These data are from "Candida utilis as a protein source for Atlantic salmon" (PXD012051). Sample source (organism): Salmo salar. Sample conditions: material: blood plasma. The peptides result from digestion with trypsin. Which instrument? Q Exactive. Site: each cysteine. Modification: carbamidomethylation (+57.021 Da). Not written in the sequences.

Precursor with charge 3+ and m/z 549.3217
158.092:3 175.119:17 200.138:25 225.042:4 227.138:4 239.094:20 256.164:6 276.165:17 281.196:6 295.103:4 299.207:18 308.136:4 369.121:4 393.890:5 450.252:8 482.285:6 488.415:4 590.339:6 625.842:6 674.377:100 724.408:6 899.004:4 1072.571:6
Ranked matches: {"AKVPAHAVITRPETR": "fairly confident"}
Mods: none
Calculated mass: 1644.9424 Da
Precursor error: +0.5 ppm
Matched intensity: 67%
Bond coverage: 5 of 14
Measured neutral mass: 1644.943 Da
Order taken from the database: A1-K2, A5-E13
Labelled peaks: 674.38 -> y12++, 200.14 -> b2, 299.21 -> b3, 175.12 -> y1, 276.17 -> y2, 281.20 -> b3-H2O, 625.84 -> y11++, 158.09 -> y1-NH3